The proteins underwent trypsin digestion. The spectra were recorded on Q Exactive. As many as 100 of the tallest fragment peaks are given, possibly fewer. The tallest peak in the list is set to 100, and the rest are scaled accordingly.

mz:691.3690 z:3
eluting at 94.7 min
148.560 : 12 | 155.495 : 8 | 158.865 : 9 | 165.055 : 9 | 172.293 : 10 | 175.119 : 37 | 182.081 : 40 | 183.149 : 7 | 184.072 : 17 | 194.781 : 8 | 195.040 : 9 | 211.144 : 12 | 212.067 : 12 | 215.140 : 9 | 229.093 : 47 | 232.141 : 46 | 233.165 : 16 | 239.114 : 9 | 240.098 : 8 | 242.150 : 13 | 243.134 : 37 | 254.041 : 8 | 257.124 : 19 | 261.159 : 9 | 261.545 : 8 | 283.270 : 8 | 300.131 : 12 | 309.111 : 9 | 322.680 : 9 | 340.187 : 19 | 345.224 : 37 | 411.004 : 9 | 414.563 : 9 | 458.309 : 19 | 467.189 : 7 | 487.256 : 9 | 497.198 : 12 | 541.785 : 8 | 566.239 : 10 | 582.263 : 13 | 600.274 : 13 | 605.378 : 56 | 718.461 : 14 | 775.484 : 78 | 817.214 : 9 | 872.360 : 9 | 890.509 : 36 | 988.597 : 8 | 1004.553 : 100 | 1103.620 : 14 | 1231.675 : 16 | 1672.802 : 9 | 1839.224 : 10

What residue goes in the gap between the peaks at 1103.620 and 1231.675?
Taking the difference yields 128.055, in agreement with glutamine (Q), residue mass 128.059.

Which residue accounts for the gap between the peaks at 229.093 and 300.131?
Spacing 71.038 -> alanine (A), residue mass 71.037.

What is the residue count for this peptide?
Residue count: 19.

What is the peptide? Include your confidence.
NNAQTALQQVNDGLFLLGR
ID confidence: 99%

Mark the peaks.
mz,ion
1004.55,y9
775.48,y7
605.38,y5
229.09,b2
232.14,y2
345.22,y3
175.12,y1
890.51,y8
458.31,y4
257.12,internal QQ
1231.68,y11
233.17,internal LF-28
718.46,y6
1103.62,y10
242.15,internal LQ
600.27,b6
582.26,b6-18
300.13,b3
212.07,b2-17
261.16,internal LF